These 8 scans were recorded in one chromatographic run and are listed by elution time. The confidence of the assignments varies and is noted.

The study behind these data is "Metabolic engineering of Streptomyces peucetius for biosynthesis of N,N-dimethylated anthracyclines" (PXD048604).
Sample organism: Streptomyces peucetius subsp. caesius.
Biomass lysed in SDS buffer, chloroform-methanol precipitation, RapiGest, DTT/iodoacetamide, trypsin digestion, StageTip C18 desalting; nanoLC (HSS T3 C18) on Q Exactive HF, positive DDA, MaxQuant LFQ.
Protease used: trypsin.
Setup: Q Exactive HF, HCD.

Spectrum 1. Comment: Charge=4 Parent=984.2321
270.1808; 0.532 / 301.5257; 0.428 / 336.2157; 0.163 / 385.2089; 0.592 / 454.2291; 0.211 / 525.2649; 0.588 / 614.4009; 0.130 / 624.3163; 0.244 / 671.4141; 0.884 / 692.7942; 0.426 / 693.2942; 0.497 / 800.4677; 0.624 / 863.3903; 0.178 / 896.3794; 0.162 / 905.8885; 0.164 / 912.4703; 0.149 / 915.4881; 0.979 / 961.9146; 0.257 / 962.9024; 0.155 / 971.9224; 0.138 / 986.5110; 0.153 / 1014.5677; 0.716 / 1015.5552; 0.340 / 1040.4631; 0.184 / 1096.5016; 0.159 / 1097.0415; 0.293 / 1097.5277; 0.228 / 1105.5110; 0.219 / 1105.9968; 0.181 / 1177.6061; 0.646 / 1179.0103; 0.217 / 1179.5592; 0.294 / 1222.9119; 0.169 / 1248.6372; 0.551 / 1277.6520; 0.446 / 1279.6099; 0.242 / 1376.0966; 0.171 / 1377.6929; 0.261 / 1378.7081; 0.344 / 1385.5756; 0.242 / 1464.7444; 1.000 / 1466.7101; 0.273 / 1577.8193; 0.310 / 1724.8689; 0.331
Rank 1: [Carbamidomethyl]-VLDSAIANAAHNYDHSDASSLFISEAYVDEGPTLKR - 35%; or something unlisted - 65%
Measured neutral mass: 3932.899 Da
Marked peaks:
- 270.1808: b2
- 336.2157: y6^2+
- 385.2089: b3
- 454.2291: b4-H2O
- 525.2649: b5-H2O
- 614.4009: y5
- 671.4141: y6
- 800.4677: y7
- 912.4703: b9
- 915.4881: y8
- 1014.5677: y9
- 1040.4631: b20-NH3^2+
- 1096.5016: b21-H2O^2+
- 1105.5110: b21^2+
- 1177.6061: y10
- 1248.6372: y11
- 1377.6929: y12
- 1378.7081: y12 13C
- 1464.7444: y13
- 1577.8193: y14
- 1724.8689: y15

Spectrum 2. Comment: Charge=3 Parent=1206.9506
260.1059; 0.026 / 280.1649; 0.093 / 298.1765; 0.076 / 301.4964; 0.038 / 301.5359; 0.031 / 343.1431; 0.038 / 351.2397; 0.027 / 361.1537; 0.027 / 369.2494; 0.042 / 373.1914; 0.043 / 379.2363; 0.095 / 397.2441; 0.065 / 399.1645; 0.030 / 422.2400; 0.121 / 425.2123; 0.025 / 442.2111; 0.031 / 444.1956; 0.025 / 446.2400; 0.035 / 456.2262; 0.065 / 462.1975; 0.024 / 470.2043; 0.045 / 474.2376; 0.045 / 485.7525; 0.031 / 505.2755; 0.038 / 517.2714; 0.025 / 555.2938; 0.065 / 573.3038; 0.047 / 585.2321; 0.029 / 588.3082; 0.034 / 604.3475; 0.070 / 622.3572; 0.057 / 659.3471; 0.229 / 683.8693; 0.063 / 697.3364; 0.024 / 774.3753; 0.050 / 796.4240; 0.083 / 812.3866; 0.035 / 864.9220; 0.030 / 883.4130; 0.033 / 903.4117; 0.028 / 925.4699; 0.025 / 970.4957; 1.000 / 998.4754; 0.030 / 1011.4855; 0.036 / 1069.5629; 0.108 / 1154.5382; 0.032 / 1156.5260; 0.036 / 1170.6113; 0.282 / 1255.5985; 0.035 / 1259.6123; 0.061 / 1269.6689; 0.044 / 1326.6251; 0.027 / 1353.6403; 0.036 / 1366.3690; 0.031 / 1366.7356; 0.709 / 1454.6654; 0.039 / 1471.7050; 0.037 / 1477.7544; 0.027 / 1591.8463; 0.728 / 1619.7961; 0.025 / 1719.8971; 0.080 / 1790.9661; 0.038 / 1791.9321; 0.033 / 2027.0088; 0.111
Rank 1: IVC[Carbamidomethyl]TVTGN[Deamidated]GLKDPDWAVAGAPQPVTVPVDAAAAAER as its M+1 isotope - 90%
Mods: carbamidomethylation on C3 and deamidation on N8 | Explained intensity: 84% | Species: Streptomyces peucetius | Measured neutral mass: 3617.830 Da (M+1 peak)
Marked peaks:
- 260.1059: internal VC[Carbamidomethyl]
- 280.1649: internal PVT-H2O
- 298.1765: internal PVT
- 343.1431: internal VC[Carbamidomethyl]T-H2O
- 361.1537: internal VC[Carbamidomethyl]T
- 373.1914: b3
- 397.2441: internal PVTV
- 399.1645: internal PDW
- 422.2400: internal PQPV
- 446.2400: y4
- 456.2262: b4-H2O
- 470.2043: internal PDWA
- 474.2376: b4
- 485.7525: y10^2+
- 517.2714: y5
- 555.2938: b5-H2O
- 573.3038: b5
- 588.3082: y6
- 622.3572: internal PQPVTV
- 659.3471: y7
- 683.8693: y14^2+
- 774.3753: y8
- 796.4240: y16^2+
- 864.9220: b16^2+
- 903.4117: b9
- 970.4957: y10
- 1069.5629: y11
- 1170.6113: y12
- 1259.6123: b12
- 1269.6689: y13
- 1366.7356: y14
- 1454.6654: b14-NH3
- 1471.7050: b14
- 1477.7544: y15-NH3
- 1591.8463: y16
- 1719.8971: y18
- 1790.9661: y19
- 2027.0088: b20

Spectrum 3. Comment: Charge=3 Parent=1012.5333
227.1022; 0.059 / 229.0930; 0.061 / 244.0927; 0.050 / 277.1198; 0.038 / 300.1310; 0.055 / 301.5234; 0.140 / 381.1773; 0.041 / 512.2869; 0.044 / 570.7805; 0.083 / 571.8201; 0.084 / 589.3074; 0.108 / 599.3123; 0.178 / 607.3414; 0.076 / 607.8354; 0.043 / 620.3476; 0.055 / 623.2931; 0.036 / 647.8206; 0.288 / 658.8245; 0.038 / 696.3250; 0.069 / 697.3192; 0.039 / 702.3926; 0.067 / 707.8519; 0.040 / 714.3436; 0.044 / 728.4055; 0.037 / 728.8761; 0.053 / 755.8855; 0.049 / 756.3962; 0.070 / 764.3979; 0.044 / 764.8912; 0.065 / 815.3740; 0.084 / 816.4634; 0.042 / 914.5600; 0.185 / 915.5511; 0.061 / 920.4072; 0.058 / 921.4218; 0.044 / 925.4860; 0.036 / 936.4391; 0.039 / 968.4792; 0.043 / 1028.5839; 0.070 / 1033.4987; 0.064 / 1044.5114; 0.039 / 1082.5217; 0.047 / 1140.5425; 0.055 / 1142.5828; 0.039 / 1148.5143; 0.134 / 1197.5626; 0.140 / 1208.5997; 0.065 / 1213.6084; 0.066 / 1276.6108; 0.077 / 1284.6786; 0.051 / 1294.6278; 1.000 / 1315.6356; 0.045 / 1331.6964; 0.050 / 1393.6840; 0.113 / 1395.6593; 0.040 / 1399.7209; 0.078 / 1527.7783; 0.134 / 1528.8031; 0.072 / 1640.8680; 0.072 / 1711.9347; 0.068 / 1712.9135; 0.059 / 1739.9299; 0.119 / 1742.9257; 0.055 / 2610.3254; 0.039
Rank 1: FGRLDILVNNAADGALVPGPEVTDSHLDK as its M+2 isotope - 99%
Mods: none | Explained intensity: 68% | Measured neutral mass: 3034.578 Da (M+2 peak)
Marked peaks:
- 227.1022: internal PE
- 229.0930: internal NN
- 244.0927: internal ADG
- 300.1310: internal NNA
- 381.1773: internal PGPE
- 512.2869: y4
- 570.7805: y10^2+
- 571.8201: b10^2+
- 589.3074: b5
- 599.3123: y5
- 607.3414: b11^2+
- 647.8206: y12^2+
- 696.3250: y6-H2O
- 697.3192: y6-NH3
- 702.3926: b6
- 714.3436: y6
- 728.8761: b14^2+
- 755.8855: b15-NH3^2+
- 764.3979: b15^2+
- 815.3740: y7
- 914.5600: b8
- 1028.5839: b9
- 1140.5425: y10
- 1197.5626: y11
- 1276.6108: y12-H2O
- 1294.6278: y12
- 1393.6840: y13
- 1399.7209: b13
- 1527.7783: b15
- 1640.8680: b16
- 1711.9347: a17
- 1739.9299: b17

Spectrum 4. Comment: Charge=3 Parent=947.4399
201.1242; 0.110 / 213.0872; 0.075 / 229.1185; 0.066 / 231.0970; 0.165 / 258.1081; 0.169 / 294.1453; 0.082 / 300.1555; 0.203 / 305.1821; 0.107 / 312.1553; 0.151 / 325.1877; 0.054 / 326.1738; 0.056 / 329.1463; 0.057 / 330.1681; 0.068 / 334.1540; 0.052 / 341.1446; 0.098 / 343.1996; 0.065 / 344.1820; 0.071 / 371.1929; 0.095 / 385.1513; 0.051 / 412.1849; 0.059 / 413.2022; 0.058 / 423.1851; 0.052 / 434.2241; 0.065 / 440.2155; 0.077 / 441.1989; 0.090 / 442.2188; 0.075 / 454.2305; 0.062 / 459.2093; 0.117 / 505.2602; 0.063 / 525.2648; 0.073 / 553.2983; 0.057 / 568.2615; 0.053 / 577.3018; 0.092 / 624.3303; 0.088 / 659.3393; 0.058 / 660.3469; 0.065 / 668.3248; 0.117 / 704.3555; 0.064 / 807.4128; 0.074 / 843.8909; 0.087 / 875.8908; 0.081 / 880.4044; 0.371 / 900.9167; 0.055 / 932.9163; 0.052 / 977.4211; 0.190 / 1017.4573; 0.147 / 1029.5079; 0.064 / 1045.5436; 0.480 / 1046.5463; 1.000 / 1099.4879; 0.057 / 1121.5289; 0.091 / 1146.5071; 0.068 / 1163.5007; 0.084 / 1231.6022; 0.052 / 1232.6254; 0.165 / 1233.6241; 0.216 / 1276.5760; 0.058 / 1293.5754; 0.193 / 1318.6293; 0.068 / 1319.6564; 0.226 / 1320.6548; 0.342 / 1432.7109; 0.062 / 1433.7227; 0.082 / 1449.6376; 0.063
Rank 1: LADAATVFWNGPM[Oxidation]GVFEHPDYAEGTK as its M+1 isotope - 95%
Mods: oxidation on M13 | Explained intensity: 29% | Species: Streptomyces peucetius | Measured neutral mass: 2839.298 Da (M+1 peak)
Marked peaks:
- 258.1081: internal ADA
- 300.1555: b3
- 305.1821: y3
- 329.1463: internal ADAA
- 343.1996: a4
- 371.1929: b4
- 434.2241: y4
- 505.2602: y5
- 525.2648: b6-H2O
- 624.3303: b7-H2O
- 668.3248: y6
- 843.8909: y16-CH4SO^2+
- 875.8908: y16^2+
- 880.4044: y8
- 900.9167: y17-CH4SO^2+
- 932.9163: y17^2+
- 1017.4573: y9
- 1099.4879: y19^2+
- 1146.5071: y10
- 1293.5754: y11

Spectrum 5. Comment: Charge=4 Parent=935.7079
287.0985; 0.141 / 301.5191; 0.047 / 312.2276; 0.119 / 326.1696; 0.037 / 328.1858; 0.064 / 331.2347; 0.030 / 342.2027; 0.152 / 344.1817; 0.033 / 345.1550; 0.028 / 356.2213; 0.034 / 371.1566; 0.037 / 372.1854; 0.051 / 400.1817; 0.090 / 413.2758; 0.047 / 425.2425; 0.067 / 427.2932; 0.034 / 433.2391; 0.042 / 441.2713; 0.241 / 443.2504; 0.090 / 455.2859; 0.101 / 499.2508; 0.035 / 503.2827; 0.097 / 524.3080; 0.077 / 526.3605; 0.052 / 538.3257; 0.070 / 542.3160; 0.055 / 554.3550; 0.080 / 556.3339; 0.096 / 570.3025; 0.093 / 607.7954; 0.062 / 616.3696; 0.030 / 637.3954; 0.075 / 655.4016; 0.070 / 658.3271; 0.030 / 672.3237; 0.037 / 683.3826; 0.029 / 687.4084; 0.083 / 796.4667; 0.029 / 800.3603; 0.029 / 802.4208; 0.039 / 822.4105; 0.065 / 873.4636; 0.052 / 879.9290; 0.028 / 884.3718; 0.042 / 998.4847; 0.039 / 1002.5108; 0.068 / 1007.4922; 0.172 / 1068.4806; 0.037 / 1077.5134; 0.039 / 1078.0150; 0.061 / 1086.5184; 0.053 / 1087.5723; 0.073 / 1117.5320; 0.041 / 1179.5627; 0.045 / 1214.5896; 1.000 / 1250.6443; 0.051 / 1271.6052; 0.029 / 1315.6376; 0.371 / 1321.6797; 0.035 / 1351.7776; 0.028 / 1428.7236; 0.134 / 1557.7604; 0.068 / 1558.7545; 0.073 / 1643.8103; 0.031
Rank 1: DGNLVDWQTGPVVWGTPGTN[Deamidated]GQHAYYQLIHQGTK as its M+1 isotope - 90%
Mods: deamidation on N20 | Explained intensity: 26% | Measured neutral mass: 3738.802 Da (M+1 peak)
Marked peaks:
- 287.0985: b3
- 328.1858: internal LVD
- 345.1550: internal WGT
- 371.1566: internal PGTN[Deamidated]
- 372.1854: a4
- 400.1817: b4
- 433.2391: y4
- 499.2508: b5
- 570.3025: y5
- 683.3826: y6
- 796.4667: y7
- 800.3603: b7
- 822.4105: y14^2+
- 879.9290: y15^2+
- 998.4847: y18-H2O^2+
- 1007.4922: y18^2+
- 1068.4806: b10-H2O
- 1077.5134: y20-H2O^2+
- 1078.0150: y20-NH3^2+
- 1086.5184: y20^2+
- 1087.5723: y9
- 1179.5627: y21^2+
- 1250.6443: y10
- 1321.6797: y11
- 1643.8103: y14

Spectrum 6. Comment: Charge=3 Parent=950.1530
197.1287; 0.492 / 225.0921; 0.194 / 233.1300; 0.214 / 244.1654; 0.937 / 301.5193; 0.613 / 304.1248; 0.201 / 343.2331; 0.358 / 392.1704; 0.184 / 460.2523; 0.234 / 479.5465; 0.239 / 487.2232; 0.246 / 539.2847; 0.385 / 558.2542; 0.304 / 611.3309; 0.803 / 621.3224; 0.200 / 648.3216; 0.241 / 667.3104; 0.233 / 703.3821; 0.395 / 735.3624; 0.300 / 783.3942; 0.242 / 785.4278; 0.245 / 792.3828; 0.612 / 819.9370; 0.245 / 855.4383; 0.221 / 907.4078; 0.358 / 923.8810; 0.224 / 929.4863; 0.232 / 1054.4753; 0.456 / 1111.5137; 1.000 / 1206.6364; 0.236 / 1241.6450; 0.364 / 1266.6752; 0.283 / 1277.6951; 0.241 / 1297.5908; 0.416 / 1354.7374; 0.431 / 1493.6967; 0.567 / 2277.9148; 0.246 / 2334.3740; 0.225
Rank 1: TKIMTGAPAGLAELPVWGFDGSSTNQAK as its M+1 isotope - 90%
Mods: none | Explained intensity: 52% | Measured neutral mass: 2847.437 Da (M+1 peak)
Marked peaks:
- 197.1287: internal PV
- 343.2331: b3
- 460.2523: y4
- 539.2847: internal PAGLAE
- 621.3224: b13^2+
- 648.3216: y6
- 703.3821: b7
- 735.3624: y7
- 783.3942: b8-NH3
- 792.3828: y8
- 907.4078: y9
- 1054.4753: y10
- 1111.5137: y11
- 1241.6450: b13
- 1297.5908: y12
- 1354.7374: b14
- 1493.6967: y14

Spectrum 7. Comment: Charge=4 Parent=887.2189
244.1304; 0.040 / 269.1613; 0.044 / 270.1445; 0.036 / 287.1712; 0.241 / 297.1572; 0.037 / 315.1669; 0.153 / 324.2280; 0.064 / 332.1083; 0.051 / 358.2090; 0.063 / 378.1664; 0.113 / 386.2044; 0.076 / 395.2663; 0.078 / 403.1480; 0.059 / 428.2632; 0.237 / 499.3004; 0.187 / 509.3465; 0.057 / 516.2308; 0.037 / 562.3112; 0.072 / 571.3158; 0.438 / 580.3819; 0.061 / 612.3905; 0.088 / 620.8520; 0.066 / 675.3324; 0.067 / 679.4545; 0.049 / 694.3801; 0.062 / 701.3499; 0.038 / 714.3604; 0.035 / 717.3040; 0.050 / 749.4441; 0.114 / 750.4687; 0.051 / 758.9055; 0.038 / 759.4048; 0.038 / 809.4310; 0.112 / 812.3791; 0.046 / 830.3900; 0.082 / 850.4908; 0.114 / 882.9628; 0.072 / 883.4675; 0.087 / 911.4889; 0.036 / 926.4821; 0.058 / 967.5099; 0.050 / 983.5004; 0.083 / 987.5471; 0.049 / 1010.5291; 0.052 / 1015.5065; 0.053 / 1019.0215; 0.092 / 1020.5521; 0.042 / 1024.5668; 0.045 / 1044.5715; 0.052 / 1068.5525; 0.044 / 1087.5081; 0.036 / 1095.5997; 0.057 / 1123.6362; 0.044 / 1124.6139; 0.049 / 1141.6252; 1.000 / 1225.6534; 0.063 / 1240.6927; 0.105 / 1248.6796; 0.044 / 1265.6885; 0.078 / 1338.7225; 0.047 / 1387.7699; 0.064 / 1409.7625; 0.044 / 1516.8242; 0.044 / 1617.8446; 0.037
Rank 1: ASGVASEDIGKPIIAVANSFTEFVPGHTHLAPVGR as its M+1 isotope - 99%
Mods: none | Explained intensity: 83% | Measured neutral mass: 3544.846 Da (M+1 peak)
Marked peaks:
- 244.1304: internal SGV
- 287.1712: a4
- 297.1572: b4-H2O
- 315.1669: b4
- 324.2280: internal PII
- 332.1083: internal SED
- 358.2090: a5
- 378.1664: internal FTE
- 386.2044: b5
- 395.2663: internal PIIA
- 403.1480: internal ASED
- 428.2632: y4
- 499.3004: y5
- 562.3112: y11-H2O^2+
- 571.3158: y11^2+
- 612.3905: y6
- 620.8520: y12^2+
- 694.3801: y13^2+
- 717.3040: b8
- 749.4441: y7
- 758.9055: y14^2+
- 759.4048: y14^2+ 13C
- 809.4310: y15^2+
- 812.3791: b9-H2O
- 830.3900: b9
- 850.4908: y8
- 882.9628: y16^2+
- 883.4675: y16^2+ 13C
- 926.4821: y17^2+
- 983.5004: y18^2+
- 987.5471: y9
- 1015.5065: b11
- 1019.0215: y19^2+
- 1044.5715: y10
- 1068.5525: y20^2+
- 1141.6252: y11
- 1225.6534: b13
- 1240.6927: y12
- 1265.6885: y24^2+
- 1338.7225: b14
- 1387.7699: y13
- 1409.7625: b15
- 1617.8446: y15

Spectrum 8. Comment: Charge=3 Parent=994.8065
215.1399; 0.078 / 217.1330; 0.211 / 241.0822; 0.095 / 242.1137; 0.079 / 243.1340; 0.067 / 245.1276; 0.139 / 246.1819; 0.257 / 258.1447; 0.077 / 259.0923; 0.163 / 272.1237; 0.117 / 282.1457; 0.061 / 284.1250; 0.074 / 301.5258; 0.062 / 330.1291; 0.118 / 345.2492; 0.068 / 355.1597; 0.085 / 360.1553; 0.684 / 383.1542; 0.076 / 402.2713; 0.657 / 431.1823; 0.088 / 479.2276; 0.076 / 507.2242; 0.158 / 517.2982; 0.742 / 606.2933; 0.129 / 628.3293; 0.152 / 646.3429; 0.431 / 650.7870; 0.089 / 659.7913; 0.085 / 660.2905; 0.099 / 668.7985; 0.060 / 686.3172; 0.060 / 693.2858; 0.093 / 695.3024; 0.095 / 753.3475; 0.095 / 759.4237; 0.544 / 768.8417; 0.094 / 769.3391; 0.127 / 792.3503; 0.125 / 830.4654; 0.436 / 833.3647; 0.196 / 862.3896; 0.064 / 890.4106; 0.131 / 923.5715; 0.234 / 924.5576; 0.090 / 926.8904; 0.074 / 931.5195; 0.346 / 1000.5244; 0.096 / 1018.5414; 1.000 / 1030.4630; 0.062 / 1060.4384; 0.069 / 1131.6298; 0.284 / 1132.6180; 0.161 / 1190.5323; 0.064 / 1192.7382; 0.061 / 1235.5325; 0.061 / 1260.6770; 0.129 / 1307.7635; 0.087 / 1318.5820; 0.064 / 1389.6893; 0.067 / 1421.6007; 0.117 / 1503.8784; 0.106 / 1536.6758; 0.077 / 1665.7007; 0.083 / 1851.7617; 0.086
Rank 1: ADPFDFVFHGGSGSTAEEISTALEN[Deamidated]GVVK - 99%
Mods: deamidation on N25 | Explained intensity: 72% | Species: Streptomyces peucetius | Measured neutral mass: 2981.398 Da
Marked peaks:
- 215.1399: internal EI-CO
- 217.1330: internal PF-CO
- 241.0822: internal EE-H2O
- 243.1340: internal EI
- 245.1276: internal PF
- 246.1819: y2
- 259.0923: internal EE
- 272.1237: internal N[Deamidated]GV
- 284.1250: b3
- 330.1291: internal AEE
- 345.2492: y3
- 360.1553: internal DPF
- 402.2713: y4
- 507.2242: internal PFDF
- 517.2982: y5
- 606.2933: internal PFDFV
- 628.3293: y6-H2O
- 646.3429: y6
- 693.2858: b6
- 759.4237: y7
- 792.3503: b7
- 830.4654: y8
- 931.5195: y9
- 1000.5244: y10-H2O
- 1018.5414: y10
- 1131.6298: y11
- 1190.5323: b11
- 1260.6770: y12
- 1389.6893: y13
- 1421.6007: b14
- 1851.7617: b18